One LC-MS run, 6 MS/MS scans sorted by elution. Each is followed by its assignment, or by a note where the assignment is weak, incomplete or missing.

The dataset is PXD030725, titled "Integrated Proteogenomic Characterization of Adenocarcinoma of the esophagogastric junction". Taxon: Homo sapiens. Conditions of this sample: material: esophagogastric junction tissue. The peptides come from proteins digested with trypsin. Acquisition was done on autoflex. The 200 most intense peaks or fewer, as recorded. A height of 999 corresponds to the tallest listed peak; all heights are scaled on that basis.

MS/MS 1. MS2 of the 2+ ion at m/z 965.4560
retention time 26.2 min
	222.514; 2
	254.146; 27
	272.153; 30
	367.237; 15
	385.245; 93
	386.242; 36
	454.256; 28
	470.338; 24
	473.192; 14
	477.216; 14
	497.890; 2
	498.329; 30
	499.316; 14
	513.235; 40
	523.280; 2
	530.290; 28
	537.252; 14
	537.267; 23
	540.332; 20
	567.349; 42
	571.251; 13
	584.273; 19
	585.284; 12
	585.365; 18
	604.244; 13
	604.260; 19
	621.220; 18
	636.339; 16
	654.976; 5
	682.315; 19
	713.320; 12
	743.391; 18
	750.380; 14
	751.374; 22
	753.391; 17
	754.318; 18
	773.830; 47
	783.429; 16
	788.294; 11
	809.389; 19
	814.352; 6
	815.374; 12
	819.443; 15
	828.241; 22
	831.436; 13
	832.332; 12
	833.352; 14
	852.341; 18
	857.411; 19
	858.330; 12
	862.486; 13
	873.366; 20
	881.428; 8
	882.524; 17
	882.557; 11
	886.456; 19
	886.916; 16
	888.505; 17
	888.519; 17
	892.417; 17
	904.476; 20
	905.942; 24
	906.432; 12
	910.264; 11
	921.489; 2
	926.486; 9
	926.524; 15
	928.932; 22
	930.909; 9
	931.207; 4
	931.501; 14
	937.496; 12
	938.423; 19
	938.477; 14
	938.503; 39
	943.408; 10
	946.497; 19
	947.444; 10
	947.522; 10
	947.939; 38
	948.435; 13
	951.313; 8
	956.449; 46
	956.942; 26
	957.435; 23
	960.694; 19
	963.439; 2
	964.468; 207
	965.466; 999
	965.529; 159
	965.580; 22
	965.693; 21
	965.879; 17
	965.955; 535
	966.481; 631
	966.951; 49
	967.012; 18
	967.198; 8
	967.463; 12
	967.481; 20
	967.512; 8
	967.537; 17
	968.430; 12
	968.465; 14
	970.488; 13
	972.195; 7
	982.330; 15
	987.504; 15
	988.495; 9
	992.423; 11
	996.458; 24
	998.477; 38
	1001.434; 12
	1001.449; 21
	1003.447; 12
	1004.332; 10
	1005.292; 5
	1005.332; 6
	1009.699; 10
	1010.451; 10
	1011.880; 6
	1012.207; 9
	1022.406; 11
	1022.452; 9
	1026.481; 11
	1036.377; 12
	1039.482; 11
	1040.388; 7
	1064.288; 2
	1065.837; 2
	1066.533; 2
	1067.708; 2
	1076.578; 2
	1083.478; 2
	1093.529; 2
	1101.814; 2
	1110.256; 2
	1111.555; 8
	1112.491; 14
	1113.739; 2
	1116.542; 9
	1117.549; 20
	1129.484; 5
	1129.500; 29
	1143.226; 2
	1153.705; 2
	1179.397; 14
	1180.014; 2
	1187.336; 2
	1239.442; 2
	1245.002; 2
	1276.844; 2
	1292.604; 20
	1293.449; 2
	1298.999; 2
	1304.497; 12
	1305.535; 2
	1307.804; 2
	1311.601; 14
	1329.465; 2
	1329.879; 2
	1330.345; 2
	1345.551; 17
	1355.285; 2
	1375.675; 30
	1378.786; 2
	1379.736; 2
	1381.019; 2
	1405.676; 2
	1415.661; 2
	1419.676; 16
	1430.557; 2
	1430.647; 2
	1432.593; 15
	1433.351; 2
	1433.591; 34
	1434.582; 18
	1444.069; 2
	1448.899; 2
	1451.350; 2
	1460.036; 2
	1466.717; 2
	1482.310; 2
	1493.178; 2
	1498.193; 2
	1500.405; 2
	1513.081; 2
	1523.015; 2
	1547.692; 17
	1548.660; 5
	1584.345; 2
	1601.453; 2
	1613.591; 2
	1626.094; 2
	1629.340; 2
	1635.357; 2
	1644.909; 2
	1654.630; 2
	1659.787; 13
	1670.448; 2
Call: unidentified
Observed mass: 1928.897 Da

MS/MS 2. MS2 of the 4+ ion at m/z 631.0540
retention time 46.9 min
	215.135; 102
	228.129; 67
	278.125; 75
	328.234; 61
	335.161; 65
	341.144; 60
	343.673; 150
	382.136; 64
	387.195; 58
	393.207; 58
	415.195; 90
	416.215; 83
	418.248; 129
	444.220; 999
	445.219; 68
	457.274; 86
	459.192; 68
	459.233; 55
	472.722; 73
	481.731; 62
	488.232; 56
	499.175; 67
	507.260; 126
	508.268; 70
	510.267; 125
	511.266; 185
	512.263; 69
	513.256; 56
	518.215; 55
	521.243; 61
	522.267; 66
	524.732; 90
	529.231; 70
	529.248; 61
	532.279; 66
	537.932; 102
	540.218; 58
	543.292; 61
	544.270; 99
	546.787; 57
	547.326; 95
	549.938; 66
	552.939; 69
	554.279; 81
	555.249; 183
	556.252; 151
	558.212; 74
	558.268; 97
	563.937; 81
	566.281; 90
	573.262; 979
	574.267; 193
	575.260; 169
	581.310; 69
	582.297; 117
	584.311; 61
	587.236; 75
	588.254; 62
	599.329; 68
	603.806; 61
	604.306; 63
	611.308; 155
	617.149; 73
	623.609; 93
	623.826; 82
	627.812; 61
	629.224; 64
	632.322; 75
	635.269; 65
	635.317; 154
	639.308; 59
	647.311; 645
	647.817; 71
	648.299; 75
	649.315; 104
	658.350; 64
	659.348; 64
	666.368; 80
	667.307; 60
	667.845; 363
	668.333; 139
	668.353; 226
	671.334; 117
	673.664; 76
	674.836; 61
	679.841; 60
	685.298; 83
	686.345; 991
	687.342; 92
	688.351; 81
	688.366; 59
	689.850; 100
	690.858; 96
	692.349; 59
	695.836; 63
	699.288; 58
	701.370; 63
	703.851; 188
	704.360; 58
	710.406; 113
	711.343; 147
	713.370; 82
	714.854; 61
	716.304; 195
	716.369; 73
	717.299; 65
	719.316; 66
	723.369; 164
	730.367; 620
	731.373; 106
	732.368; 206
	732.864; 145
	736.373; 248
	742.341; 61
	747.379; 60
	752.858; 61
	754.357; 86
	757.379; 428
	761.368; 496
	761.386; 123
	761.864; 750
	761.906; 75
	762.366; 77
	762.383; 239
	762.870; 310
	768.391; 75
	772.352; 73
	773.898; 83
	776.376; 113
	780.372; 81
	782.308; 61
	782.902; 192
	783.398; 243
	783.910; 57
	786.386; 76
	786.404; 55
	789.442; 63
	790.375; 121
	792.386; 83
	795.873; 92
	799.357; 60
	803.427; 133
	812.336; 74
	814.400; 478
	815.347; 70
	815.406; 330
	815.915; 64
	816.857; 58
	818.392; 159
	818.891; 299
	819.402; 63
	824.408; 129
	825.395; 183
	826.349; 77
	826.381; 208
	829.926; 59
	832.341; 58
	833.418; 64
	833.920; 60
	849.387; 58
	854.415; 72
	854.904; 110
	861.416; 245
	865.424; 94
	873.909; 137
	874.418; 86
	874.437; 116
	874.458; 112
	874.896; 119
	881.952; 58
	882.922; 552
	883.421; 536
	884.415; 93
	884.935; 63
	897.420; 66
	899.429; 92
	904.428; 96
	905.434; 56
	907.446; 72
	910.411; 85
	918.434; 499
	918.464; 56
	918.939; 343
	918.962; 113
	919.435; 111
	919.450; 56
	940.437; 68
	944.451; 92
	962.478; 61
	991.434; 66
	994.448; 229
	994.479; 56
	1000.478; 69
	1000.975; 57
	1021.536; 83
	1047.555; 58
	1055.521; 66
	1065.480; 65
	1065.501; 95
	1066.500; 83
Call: YPALHKPENQDIDWGALEGET[-18.0106]R
ID confidence: medium
Also possible: YPALHKPENQDIDWGALEGE[-18.0106]TR [very low]
Positional isomers that this scan does not fully resolve.
Taxon: Homo sapiens
Observed mass: 2520.187 Da
Fragment ions (first sequence):
278.125	y(5)-H2O²⁺
335.161	y(6)-NH3²⁺
341.144	int(PEN)
343.673	y(6)²⁺
387.195	y(3)
415.195	int(IDW)
444.220	y(4)
445.219	y(4) isotope
555.249	y(5)-H2O
558.268	y(10)²⁺
573.262	y(5)
574.267	y(5) isotope
582.297	b(5)
647.311	b(11)²⁺
647.817	b(11)²⁺ isotope
668.333	y(6)-H2O
686.345	y(6)
703.851	b(12)²⁺
710.406	b(6)
752.858	b(13)-NH3²⁺
754.357	y(20)³⁺
757.379	y(7)
761.368	b(13)²⁺
761.864	b(13)²⁺ isotope
762.366	b(13)²⁺ 2nd isotope
789.442	b(7)-H2O
814.400	y(8)
815.406	y(8) isotope
849.387	y(15)-NH3²⁺
854.415	b(14)²⁺
873.909	b(15)-H2O²⁺
874.418	b(15)-H2O²⁺ isotope
882.922	b(15)²⁺
883.421	b(15)²⁺ isotope
897.420	y(16)-H2O²⁺
918.434	b(16)²⁺
918.464	b(8)-H2O
918.939	b(16)²⁺ isotope
919.435	b(16)²⁺ 2nd isotope
1000.478	y(9)

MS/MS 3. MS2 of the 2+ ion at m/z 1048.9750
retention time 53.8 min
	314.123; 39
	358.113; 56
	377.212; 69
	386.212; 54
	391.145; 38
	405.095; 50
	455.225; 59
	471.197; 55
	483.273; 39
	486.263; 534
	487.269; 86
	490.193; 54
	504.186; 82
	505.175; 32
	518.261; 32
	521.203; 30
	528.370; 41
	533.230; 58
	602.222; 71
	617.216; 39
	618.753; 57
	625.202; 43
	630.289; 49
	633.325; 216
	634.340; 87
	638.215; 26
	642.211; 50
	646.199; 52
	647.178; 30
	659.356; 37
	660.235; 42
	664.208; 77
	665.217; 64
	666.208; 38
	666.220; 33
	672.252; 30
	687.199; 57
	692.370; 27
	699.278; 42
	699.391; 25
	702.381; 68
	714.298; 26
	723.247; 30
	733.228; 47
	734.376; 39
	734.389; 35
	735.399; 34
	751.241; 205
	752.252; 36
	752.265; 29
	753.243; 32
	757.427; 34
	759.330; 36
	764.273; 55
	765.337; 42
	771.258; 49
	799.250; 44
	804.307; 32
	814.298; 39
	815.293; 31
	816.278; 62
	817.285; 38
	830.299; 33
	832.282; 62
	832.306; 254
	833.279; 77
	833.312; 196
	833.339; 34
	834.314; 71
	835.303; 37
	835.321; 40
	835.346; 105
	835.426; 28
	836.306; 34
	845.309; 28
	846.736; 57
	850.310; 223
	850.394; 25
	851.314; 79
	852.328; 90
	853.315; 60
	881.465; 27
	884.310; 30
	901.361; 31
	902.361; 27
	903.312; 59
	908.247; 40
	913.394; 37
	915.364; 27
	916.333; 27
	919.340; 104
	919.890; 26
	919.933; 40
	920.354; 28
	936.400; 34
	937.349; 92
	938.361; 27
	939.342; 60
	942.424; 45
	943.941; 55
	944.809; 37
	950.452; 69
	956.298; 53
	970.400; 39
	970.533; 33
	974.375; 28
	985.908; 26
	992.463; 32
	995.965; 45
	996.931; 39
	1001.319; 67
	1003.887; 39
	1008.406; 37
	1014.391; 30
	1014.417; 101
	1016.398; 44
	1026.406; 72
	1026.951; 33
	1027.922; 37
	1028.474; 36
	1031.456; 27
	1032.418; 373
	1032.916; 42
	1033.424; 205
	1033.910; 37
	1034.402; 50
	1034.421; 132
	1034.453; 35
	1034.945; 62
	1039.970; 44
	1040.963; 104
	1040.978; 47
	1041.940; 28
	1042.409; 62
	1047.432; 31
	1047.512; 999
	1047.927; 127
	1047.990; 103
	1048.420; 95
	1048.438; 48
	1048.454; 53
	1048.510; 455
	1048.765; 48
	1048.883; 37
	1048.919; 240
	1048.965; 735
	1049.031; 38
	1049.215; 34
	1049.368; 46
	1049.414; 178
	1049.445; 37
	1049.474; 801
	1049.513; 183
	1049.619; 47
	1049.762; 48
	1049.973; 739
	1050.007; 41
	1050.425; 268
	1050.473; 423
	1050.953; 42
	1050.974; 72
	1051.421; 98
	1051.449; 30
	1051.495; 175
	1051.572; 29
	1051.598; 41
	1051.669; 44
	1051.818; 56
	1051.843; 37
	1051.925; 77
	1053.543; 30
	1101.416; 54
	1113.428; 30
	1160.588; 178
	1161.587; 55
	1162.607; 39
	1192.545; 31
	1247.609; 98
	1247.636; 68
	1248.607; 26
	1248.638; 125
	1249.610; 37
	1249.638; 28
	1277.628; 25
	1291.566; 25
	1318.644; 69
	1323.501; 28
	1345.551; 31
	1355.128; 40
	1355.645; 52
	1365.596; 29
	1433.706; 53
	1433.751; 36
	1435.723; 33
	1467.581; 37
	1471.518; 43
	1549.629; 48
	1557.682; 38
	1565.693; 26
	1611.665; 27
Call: [+57.0215]-GTC[+57.0215]QC[+57.0215]SVSLPDTTFPVDR
ID confidence: medium
Also possible: none in contention
Observed mass: 2095.935 Da
Fragment ions:
358.113	b(3)-H2O
486.263	y(4)
487.269	y(4) isotope
504.186	b(4)
633.325	y(5)
646.199	b(5)-H2O
647.178	b(5)-NH3
664.208	b(5)
665.217	b(5) isotope
666.220	b(5) 2nd isotope
723.247	a(6)
733.228	b(6)-H2O
734.376	y(6)
751.241	b(6)
832.306	b(7)-H2O
833.279	b(7)-NH3
833.312	b(7)-H2O isotope
834.314	b(7)-H2O 2nd isotope
835.321	b(7)-H2O 3rd isotope
835.426	y(7)
850.310	b(7)
851.314	b(7) isotope
919.340	b(8)-H2O
937.349	b(8)
938.361	b(8) isotope
950.452	y(8)
1032.418	b(9)-H2O
1033.424	b(9)-H2O isotope
1034.421	b(9)-H2O 2nd isotope
1039.970	prec-H2O²⁺
1048.965	prec²⁺
1160.588	y(10)
1161.587	y(10) isotope
1247.636	y(11)
1345.551	b(12)-H2O
1433.706	y(13)
1611.665	b(14)

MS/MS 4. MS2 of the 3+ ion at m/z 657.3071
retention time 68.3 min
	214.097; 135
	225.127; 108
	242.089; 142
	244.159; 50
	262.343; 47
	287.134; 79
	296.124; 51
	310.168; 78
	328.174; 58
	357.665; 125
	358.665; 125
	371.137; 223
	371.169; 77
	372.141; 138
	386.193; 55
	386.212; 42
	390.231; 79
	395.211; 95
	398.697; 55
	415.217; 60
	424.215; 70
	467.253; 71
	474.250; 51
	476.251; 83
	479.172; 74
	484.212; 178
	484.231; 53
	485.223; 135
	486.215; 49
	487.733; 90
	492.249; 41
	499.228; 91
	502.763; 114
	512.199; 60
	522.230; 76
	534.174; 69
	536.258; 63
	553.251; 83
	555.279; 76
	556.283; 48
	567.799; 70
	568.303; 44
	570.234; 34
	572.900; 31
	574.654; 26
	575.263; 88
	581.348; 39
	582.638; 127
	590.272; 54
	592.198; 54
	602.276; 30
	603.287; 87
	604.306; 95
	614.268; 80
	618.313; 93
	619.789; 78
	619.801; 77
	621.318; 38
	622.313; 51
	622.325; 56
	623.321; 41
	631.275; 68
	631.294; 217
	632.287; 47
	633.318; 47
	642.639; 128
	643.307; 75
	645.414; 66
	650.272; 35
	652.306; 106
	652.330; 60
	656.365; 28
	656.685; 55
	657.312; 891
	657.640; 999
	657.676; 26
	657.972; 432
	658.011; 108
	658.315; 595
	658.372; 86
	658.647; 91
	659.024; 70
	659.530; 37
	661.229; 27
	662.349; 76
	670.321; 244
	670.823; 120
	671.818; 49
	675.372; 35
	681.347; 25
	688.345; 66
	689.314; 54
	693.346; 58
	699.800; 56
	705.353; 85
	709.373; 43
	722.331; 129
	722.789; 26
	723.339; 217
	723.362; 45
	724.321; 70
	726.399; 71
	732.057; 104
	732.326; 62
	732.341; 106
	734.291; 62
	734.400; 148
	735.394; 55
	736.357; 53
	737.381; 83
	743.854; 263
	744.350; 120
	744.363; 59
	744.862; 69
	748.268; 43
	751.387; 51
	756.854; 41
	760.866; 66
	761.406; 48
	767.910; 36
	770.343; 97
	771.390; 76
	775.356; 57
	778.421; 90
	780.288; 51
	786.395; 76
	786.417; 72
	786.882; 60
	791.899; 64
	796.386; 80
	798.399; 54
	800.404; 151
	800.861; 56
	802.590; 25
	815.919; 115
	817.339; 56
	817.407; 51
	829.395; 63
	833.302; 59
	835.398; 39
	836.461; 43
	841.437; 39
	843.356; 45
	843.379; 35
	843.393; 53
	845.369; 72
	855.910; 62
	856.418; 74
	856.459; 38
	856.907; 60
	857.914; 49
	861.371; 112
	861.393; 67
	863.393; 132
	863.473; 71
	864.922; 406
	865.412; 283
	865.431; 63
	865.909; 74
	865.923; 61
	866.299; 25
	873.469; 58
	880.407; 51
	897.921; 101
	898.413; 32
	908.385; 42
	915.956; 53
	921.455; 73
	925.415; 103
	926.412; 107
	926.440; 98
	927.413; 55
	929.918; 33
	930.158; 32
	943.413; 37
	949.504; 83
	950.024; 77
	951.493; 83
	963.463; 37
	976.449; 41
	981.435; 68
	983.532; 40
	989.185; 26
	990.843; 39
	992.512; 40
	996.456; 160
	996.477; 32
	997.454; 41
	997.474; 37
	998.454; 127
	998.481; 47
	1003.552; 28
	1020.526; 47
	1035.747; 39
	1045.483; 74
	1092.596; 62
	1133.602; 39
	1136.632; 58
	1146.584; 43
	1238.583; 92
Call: C[+57.0215]LELFS[-18.0106]ELAEDKENYK
ID confidence: very low
Also possible: C[+57.0215]LE[-18.0106]LFSELAEDKENYK [very low]
Positional isomers that this scan does not fully resolve.
Observed mass: 1968.899 Da
Fragment ions (first sequence):
310.168	y(2)
398.697	y(6)²⁺
424.215	y(3)
553.251	y(4)
555.279	y(9)²⁺
619.801	y(10)²⁺
681.347	y(5)
732.341	b(6)
796.386	y(6)
843.356	b(7)-H2O
861.371	b(7)
908.385	y(7)-NH3
925.415	y(7)
926.412	y(7) isotope
927.413	y(7) 2nd isotope
996.456	y(8)
997.454	y(8) isotope
1045.483	b(9)
1238.583	y(10)

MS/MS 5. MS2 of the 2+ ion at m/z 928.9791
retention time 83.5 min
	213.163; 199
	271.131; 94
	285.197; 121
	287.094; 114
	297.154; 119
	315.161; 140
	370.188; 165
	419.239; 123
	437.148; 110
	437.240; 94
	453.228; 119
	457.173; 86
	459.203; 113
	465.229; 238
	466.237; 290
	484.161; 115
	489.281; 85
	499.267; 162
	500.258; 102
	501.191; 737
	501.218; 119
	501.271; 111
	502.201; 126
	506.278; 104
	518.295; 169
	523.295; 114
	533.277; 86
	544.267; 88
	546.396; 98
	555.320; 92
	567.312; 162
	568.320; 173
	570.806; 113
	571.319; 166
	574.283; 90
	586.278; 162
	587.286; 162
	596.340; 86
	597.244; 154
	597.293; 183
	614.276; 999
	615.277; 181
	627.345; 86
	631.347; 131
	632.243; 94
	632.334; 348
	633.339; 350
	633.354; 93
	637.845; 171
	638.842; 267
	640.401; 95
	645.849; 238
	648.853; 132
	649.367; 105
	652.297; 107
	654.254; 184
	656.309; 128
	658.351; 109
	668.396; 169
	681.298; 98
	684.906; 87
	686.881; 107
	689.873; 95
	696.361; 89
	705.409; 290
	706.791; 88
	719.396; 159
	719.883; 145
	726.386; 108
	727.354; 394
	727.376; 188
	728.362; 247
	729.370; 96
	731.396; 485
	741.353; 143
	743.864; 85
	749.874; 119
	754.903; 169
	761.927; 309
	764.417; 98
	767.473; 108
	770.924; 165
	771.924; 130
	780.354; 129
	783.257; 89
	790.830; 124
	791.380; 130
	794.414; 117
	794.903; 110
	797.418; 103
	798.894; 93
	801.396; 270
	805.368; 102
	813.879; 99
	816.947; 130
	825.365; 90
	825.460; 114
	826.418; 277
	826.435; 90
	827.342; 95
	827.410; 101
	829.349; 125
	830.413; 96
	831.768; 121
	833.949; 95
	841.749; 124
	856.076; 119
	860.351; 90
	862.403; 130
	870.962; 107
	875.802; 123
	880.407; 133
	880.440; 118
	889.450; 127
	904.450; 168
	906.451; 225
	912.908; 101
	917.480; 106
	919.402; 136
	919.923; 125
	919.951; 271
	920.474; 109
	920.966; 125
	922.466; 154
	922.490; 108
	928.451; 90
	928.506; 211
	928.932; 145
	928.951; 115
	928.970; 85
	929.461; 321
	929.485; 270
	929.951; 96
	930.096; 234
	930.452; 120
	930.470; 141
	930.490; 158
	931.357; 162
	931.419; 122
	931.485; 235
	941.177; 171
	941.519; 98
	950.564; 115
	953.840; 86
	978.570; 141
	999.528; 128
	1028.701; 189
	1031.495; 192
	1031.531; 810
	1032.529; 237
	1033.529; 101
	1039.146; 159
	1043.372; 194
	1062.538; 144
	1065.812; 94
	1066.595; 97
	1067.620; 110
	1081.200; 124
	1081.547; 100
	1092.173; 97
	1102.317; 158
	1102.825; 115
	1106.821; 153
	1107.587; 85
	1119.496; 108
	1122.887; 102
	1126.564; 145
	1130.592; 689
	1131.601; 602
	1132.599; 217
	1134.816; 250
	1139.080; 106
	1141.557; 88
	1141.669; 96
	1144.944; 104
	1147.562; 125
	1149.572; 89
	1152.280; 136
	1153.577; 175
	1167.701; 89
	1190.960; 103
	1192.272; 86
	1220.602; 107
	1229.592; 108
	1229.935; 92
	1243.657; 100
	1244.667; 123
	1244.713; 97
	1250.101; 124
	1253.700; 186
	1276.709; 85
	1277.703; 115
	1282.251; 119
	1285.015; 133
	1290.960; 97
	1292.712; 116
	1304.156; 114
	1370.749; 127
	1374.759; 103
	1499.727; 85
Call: [+57.0215]-VNDDIIVNWVNETLR
ID confidence: medium
Also possible: none in contention
Observed mass: 1855.944 Da
Fragment ions:
484.161	b(4)-NH3
499.267	int(VNWV)
501.191	b(4)
501.271	y(4)-NH3
518.295	y(4)
586.278	a(5)
597.244	b(5)-NH3
614.276	b(5)
615.277	b(5) isotope
632.334	y(5)
727.354	b(6)
728.362	b(6) isotope
729.370	b(6) 2nd isotope
731.396	y(6)
826.418	b(7)
917.480	y(7)
920.474	prec-NH3²⁺
922.466	b(8)-H2O
928.970	prec²⁺
1031.531	y(8)
1032.529	y(8) isotope
1033.529	y(8) 2nd isotope
1126.564	b(9)
1130.592	y(9)
1131.601	y(9) isotope
1132.599	y(9) 2nd isotope
1243.657	y(10)
1244.667	y(10) isotope

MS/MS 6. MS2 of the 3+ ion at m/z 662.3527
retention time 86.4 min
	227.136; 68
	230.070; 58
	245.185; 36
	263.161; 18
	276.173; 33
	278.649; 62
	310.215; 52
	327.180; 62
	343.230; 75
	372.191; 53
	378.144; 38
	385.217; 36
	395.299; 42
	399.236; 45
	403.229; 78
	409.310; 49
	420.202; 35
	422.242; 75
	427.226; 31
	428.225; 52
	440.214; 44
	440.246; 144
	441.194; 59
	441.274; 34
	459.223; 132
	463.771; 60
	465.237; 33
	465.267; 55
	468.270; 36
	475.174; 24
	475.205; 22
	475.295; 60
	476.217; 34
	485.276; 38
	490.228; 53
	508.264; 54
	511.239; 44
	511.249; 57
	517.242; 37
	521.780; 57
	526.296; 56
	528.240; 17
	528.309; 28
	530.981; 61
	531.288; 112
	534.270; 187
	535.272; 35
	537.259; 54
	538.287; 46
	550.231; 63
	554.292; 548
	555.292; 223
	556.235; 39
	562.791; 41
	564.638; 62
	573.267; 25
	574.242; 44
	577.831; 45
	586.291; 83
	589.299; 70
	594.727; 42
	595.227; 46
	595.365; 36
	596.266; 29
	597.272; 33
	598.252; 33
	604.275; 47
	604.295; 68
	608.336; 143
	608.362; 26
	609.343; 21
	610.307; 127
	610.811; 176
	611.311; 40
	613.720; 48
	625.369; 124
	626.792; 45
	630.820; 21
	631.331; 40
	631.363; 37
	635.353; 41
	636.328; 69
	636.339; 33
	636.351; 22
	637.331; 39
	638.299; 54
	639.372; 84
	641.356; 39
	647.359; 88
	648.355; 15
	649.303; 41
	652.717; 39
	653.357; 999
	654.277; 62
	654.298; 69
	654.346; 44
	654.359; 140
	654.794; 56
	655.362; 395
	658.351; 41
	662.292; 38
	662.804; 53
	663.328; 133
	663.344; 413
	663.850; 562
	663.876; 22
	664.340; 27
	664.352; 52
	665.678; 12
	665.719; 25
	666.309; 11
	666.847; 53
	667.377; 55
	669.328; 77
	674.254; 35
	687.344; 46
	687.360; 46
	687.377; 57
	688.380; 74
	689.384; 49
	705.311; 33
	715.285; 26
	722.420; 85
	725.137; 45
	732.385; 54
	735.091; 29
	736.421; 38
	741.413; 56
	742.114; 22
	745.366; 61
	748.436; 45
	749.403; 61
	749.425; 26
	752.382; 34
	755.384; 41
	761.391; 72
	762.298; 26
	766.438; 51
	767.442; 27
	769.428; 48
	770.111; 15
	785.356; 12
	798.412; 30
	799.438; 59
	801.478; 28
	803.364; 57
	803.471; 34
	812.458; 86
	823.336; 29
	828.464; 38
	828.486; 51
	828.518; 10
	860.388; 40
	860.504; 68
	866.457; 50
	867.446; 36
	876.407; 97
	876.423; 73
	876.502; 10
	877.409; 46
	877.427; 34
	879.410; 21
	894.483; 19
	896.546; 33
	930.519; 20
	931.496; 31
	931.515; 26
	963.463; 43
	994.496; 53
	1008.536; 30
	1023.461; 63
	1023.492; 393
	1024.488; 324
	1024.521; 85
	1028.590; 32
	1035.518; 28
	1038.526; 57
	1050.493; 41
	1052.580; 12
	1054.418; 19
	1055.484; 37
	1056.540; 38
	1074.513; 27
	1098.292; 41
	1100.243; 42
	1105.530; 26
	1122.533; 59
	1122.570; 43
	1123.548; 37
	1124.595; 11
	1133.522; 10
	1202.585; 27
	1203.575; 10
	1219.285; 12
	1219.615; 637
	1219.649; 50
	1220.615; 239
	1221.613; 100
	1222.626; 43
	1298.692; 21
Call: [+26.0157]-ISVNNVLPVFDNLMQQK
ID confidence: medium
Also possible: none in contention
Observed mass: 1984.036 Da
Fragment ions:
227.136	b(2)
385.217	y(3)-H2O
403.229	y(3)
422.242	b(4)-H2O
427.226	int(VNNV)
440.246	b(4)
459.223	int(PVFD)
490.228	int(FDNL)
517.242	y(4)-NH3
526.296	a(5)
534.270	y(4)
535.272	y(4) isotope
537.259	b(5)-NH3
554.292	b(5)
555.292	b(5) isotope
573.267	int(PVFDN)
610.307	y(10)²⁺
610.811	y(10)²⁺ isotope
611.311	y(10)²⁺ 2nd isotope
625.369	a(6)
635.353	b(6)-H2O
636.328	b(6)-NH3
636.351	b(6)-H2O isotope
637.331	b(6)-NH3 isotope
647.359	y(5)
653.357	b(6)
658.351	y(11)-NH3²⁺
666.847	y(11)²⁺
748.436	b(7)-H2O
749.425	b(7)-NH3
761.391	y(6)
766.438	b(7)
767.442	b(7) isotope
876.423	y(7)
877.427	y(7) isotope
1023.492	y(8)
1024.488	y(8) isotope
1105.530	y(9)-NH3
1122.570	y(9)
1202.585	y(10)-NH3
1219.615	y(10)
1220.615	y(10) isotope
1221.613	y(10) 2nd isotope
1222.626	y(10) 3rd isotope